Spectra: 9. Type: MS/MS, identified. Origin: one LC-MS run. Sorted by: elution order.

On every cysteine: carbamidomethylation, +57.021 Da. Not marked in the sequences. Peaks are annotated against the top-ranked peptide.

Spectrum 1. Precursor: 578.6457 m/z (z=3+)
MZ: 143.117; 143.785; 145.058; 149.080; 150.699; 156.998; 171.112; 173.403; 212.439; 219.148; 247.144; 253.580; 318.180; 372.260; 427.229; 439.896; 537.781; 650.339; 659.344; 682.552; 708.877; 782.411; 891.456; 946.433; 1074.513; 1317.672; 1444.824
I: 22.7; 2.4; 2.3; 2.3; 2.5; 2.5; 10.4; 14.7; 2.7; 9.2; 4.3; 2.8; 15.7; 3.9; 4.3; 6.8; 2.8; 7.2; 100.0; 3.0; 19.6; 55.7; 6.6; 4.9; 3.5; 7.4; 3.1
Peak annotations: y3 +KPK at 372.260, y8 at 891.456, y12 at 1317.672, y12 2+ at 659.344, y13 2+ +V at 708.877, y14 2+ +F at 782.411, b2 +AV at 171.112, b3 +F at 318.180, y12-H2O 2+ at 650.339, a2 at 143.117, internal-VF-CO at 219.148, internal-VF at 247.144, internal-PNSK at 427.229
Suggested sequence: AVFVPNSKYSGPDKPK (0.90)
Explained intensity: 83% | Organism: Ferrimicrobium acidiphilum | Observed mass: 1732.915 Da

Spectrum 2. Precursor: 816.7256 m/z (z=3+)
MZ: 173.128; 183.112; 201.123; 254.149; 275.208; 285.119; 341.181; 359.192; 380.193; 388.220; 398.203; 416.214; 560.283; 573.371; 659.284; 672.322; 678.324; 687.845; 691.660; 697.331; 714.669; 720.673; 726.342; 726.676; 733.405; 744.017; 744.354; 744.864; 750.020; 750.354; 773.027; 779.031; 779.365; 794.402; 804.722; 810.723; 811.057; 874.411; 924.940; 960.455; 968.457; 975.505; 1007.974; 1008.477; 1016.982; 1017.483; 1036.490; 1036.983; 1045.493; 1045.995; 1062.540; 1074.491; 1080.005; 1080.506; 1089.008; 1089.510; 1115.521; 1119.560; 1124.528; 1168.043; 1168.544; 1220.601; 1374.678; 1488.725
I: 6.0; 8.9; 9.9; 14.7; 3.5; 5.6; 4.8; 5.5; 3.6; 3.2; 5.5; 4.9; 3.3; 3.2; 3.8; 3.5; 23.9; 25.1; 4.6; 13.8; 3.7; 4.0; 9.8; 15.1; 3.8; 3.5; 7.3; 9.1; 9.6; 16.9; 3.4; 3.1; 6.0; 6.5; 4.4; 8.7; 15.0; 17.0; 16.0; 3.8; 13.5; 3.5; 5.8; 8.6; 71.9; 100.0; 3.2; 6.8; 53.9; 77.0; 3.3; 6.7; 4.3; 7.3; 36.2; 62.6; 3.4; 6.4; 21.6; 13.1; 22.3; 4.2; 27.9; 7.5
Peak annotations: y2 +KK at 275.208, y6 at 573.371, y7 +C at 733.405, y9 +NQ at 975.505, y10 +S at 1062.540, y11 +G at 1119.560, y11 2+ at 560.283, y12 +T at 1220.601, y14 +PG at 1374.678, y14 2+ at 687.845, y15 +N at 1488.725, y15 2+ at 744.864, y16 2+ +V at 794.402, y17 2+ +C at 874.411, y18 2+ +T at 924.940, y19 2+ +S at 968.457, y20 2+ +P at 1016.982, y21 2+ +G at 1045.493, y22 2+ +S at 1089.008, y22 3+ at 726.342, y23 2+ +A at 1124.528, y23 3+ at 750.020, y24 2+ +S at 1168.043, y24 3+ at 779.031, b2 +LS at 201.123, b4 +AS at 359.192, b5 +G at 416.214, b10 at 960.455, b11 +N at 1074.491, y20-H2O 2+ at 1007.974, y20-NH3 2+ at 1008.477, y21-H2O 2+ at 1036.490, y21-NH3 2+ at 1036.983, y22-H2O 2+ at 1080.005, y22-NH3 2+ at 1080.506, y23-H2O 2+ at 1115.521, b2-H2O at 183.112, b3-H2O at 254.149, b4-H2O at 341.181, b5-H2O at 398.203, a2 at 173.128, a5 at 388.220, p-H2O 3+ at 810.723, p-NH3 3+ at 811.057, internal-PSTCVN at 659.284, y22 3+ isotope at 726.676, y23 3+ isotope at 750.354, y24 3+ isotope at 779.365, y20 2+ isotope at 1017.483, y21 2+ isotope at 1045.995, y22 2+ isotope at 1089.510, y24 2+ isotope at 1168.544
Suggested sequence: LSASGPSTCVNPGTGSNQCGAGIKK (0.99)
Explained intensity: 91% | Organism: Ferrimicrobium acidiphilum | Observed mass: 2447.155 Da

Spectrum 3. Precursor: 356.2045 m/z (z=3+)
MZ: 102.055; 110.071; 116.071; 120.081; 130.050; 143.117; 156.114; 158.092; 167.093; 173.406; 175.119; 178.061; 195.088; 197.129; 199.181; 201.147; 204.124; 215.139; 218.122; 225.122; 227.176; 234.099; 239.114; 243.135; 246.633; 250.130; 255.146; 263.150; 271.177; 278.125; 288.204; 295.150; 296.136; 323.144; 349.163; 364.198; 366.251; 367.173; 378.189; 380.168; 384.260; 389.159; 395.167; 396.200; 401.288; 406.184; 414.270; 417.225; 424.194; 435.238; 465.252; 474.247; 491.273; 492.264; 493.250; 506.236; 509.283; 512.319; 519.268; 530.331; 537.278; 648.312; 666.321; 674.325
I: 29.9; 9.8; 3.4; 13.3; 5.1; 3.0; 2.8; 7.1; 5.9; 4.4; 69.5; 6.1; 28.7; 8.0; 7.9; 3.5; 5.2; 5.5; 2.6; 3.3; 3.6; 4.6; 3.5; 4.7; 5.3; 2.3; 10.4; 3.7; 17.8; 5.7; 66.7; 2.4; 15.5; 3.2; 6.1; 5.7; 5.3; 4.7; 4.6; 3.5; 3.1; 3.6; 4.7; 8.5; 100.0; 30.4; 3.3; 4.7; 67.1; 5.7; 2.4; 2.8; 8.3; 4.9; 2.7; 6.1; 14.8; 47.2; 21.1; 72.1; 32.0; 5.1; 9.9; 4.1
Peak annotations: y1 +R at 175.119, y2 +L at 288.204, y3 +L at 401.288, y3 2+ at 201.147, y4 +E at 530.331, b2 +GH at 195.088, b3 +T at 296.136, b4 +A at 367.173, b5 +G at 424.194, b6 +L at 537.278, b7 +E at 666.321, y1-NH3 at 158.092, y2-NH3 at 271.177, y3-NH3 at 384.260, y4-H2O at 512.319, b3-H2O at 278.125, b4-H2O at 349.163, b5-H2O at 406.184, b6-H2O at 519.268, b7-H2O at 648.312, a2 at 167.093, a5 at 396.200, a6 at 509.283, internal-LL-CO at 199.181, internal-LE-CO at 215.139, internal-LE-H2O at 225.122, internal-LL at 227.176, internal-HT at 239.114, internal-LE at 243.135, Imm-E at 102.055, Imm-H at 110.071
Suggested sequence: GHTAGLELLR (0.99)
Explained intensity: 82% | Organism: Ferrimicrobium acidiphilum | Observed mass: 1065.592 Da

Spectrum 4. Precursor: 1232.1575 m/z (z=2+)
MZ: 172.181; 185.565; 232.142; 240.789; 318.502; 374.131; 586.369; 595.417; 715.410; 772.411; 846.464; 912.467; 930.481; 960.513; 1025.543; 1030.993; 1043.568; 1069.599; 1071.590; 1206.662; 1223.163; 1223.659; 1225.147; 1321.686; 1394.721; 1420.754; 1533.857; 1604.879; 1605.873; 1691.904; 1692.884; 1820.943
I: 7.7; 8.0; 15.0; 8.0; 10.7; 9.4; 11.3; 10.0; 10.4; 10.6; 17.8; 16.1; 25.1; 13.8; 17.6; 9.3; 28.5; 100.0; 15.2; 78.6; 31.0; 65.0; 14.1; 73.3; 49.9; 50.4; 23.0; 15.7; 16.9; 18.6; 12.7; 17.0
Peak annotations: y2 +GR at 232.142, y6 at 586.369, y7 +E at 715.410, y11 at 1069.599, y12 +H at 1206.662, y13 +D at 1321.686, y14 +V at 1420.754, y15 +L at 1533.857, y16 +A at 1604.879, y17 +S at 1691.904, y17 2+ at 846.464, y18 +E at 1820.943, y19 2+ +V at 960.513, b7 at 772.411, b9 +SA at 930.481, b10 +L at 1043.568, b13 +VDH at 1394.721, b9-H2O at 912.467, b10-H2O at 1025.543, p-H2O 2+ at 1223.163, p-NH3 2+ at 1223.659, y16 isotope at 1605.873
Suggested sequence: ISTLEVESALVDHPSVAEAAVIGR (0.99)
Explained intensity: 87% | Organism: Ferrimicrobium acidiphilum | Observed mass: 2462.300 Da

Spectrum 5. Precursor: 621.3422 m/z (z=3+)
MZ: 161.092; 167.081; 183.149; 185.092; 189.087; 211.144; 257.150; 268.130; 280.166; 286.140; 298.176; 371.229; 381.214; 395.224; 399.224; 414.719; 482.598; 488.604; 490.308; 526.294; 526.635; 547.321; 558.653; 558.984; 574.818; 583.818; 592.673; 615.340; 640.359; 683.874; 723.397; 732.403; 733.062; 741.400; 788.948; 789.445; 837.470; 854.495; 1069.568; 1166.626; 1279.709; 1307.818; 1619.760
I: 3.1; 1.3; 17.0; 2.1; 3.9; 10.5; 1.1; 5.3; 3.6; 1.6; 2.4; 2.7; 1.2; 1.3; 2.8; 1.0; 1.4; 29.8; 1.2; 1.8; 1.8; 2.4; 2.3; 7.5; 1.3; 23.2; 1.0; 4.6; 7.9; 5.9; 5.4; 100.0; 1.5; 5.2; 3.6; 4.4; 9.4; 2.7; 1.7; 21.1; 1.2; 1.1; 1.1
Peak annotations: y5 at 547.321, y7 +GH at 741.400, y10 +SQL at 1069.568, y11 +P at 1166.626, y11 2+ at 583.818, y12 +L at 1279.709, y12 2+ at 640.359, y13 2+ +S at 683.874, y14 2+ +P at 732.403, y15 2+ +L at 788.948, y16 2+ +P at 837.470, y16 3+ at 558.653, b2 +ST at 189.087, b3 +P at 286.140, b4 +L at 399.224, y11-H2O 2+ at 574.818, b3-H2O at 268.130, b4-H2O at 381.214, a2 at 161.092, a4 at 371.229, p-H2O 3+ at 615.340, internal-PS-H2O at 167.081, internal-PL-CO at 183.149, internal-PS at 185.092, internal-PL at 211.144, internal-LPS-H2O at 280.166, internal-LPS at 298.176, y15 2+ isotope at 789.445
Suggested sequence: STPLPSLPSQLGHTLTGR (0.99)
Explained intensity: 81% | Organism: Ferrimicrobium acidiphilum | Observed mass: 1861.005 Da

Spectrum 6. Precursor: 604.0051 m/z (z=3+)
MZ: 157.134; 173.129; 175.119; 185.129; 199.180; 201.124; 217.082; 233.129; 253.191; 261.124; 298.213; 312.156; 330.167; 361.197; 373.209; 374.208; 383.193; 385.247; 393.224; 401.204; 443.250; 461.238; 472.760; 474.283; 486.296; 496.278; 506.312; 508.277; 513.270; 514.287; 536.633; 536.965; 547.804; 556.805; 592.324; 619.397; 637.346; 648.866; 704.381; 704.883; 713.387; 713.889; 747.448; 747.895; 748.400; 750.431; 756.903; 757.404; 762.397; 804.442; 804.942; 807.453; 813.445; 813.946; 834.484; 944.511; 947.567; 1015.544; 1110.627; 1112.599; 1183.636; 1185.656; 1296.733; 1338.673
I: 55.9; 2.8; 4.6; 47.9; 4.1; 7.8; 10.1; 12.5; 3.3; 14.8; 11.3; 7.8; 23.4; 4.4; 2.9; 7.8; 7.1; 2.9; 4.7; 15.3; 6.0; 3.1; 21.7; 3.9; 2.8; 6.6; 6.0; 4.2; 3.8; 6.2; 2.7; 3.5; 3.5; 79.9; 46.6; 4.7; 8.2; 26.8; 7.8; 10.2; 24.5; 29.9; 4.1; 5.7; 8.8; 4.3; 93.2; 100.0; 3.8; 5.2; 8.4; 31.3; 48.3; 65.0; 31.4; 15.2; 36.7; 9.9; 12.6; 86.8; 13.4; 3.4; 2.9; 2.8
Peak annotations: y1 +R at 175.119, y2 +W at 361.197, y3 +L at 474.283, y4 +Y at 637.346, y5 +L at 750.431, y6 +G at 807.453, y7 +H at 944.511, y7 2+ at 472.760, y8 +A at 1015.544, y8 2+ at 508.277, y9 +P at 1112.599, y9 2+ at 556.805, y10 +A at 1183.636, y10 2+ at 592.324, y11 +L at 1296.733, y11 2+ at 648.866, y12 2+ +E at 713.387, y13 2+ +S at 756.903, y14 2+ +L at 813.445, b2 +AL at 185.129, b3 +L at 298.213, b4 +S at 385.247, b5 +E at 514.287, y12-H2O 2+ at 704.381, y13-H2O 2+ at 747.895, y14-H2O 2+ at 804.442, b5-H2O at 496.278, a2 at 157.134, a5 at 486.296, internal-LS-CO at 173.129, internal-LS at 201.124, internal-SE at 217.082, internal-LSE-H2O at 312.156, internal-LSE at 330.167, internal-SELA at 401.204, internal-LLSE at 443.250, y12-H2O 2+ isotope at 704.883, y12 2+ isotope at 713.889, y13-H2O 2+ isotope at 748.400, y13 2+ isotope at 757.404, y14-H2O 2+ isotope at 804.942, y14 2+ isotope at 813.946
Suggested sequence: ALLSELAPAHGLYLWR (0.99)
Explained intensity: 84% | Organism: Ferrimicrobium acidiphilum | Observed mass: 1808.993 Da

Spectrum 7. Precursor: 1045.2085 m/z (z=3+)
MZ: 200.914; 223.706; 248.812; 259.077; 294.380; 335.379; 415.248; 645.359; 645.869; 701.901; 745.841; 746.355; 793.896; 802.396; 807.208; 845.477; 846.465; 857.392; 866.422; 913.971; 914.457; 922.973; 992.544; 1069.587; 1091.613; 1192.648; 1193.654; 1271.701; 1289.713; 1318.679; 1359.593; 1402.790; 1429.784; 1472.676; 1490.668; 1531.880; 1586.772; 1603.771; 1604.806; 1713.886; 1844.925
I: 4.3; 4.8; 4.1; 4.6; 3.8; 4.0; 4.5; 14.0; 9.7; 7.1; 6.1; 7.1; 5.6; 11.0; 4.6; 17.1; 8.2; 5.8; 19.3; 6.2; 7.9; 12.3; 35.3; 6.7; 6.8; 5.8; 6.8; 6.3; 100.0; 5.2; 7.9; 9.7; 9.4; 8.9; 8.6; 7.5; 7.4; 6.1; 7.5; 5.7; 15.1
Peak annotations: y8 at 845.477, y9 +F at 992.544, y10 +V at 1091.613, y11 +T at 1192.648, y12 +P at 1289.713, y12 2+ at 645.359, y13 +L at 1402.790, y13 2+ at 701.901, b13 at 1490.668, b13 2+ at 745.841, b14 +I at 1603.771, b14 2+ at 802.396, b15 2+ +Q at 866.422, b16 +L at 1844.925, b16 2+ at 922.973, y12-H2O at 1271.701, b2-H2O at 259.077, b12-H2O at 1359.593, b13-H2O at 1472.676, b16-H2O 2+ at 913.971, b16-NH3 2+ at 914.457, y11 isotope at 1193.654
Suggested sequence: EM[Oxidation]GDSYLSVEHLLIQLPTVFGVTAEQIK (0.90)
Explained intensity: 74% | Organism: Ferrimicrobium acidiphilum | Observed mass: 3132.604 Da

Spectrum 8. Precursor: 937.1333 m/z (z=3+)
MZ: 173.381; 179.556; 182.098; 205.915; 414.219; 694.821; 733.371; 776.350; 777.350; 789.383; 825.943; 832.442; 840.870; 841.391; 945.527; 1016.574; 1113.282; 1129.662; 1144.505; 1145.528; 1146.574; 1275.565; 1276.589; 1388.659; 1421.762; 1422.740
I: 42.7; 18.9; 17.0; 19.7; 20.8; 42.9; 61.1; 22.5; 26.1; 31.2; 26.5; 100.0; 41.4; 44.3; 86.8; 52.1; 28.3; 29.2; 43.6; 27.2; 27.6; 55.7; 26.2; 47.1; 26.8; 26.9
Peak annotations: y7 at 733.371, y8 +V at 832.442, y9 +I at 945.527, y10 +A at 1016.574, y11 +L at 1129.662, y13 +YE at 1421.762, b8 at 789.383, b11 +PEE at 1144.505, b12 +M at 1275.565, b13 +I at 1388.659
Suggested sequence: FEAGGVLDPEEMIYELAIVDLTDAAK (0.90)
Explained intensity: 54% | Organism: Ferrimicrobium acidiphilum | Observed mass: 2808.378 Da

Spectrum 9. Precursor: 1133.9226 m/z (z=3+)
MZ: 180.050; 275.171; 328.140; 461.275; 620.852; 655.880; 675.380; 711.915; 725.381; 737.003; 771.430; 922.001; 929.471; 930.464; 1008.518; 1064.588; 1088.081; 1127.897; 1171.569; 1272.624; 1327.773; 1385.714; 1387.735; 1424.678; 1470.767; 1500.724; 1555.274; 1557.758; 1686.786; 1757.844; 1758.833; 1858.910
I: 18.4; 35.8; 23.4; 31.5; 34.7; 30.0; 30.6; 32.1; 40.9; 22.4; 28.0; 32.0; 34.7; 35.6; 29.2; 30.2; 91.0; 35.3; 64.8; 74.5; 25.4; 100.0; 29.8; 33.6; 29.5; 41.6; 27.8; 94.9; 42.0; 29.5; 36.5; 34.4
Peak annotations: y2 +QK at 275.171, y4 +SV at 461.275, y6 +TY at 725.381, y8 +GF at 929.471, y10 +NQ at 1171.569, y11 +T at 1272.624, y12 +L at 1385.714, y13 +D at 1500.724, y14 +G at 1557.758, y15 +E at 1686.786, y16 +A at 1757.844, y17 +T at 1858.910, b13 2+ at 620.852, b14 +S at 1327.773, b16 2+ +LT at 771.430, b19 2+ +TAE at 922.001, b22 2+ +GDL at 1064.588, b15-H2O 2+ at 711.915, p-H2O 3+ at 1127.897, y16 isotope at 1758.833
Suggested sequence: GPAPRPVPNVVGVSLTTAEGDLTNQGFTYSVQK (0.90)
Explained intensity: 69% | Organism: Ferrimicrobium acidiphilum | Observed mass: 3398.746 Da

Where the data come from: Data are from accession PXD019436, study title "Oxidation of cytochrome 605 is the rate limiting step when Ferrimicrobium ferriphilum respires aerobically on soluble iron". The biological material was derived from Ferrimicrobium acidiphilum DSM 19497. Conditions of this sample: strain: DSM 19497; material: cells. Protease for the digest: trypsin. How were the spectra acquired? On Orbitrap Fusion, using HCD.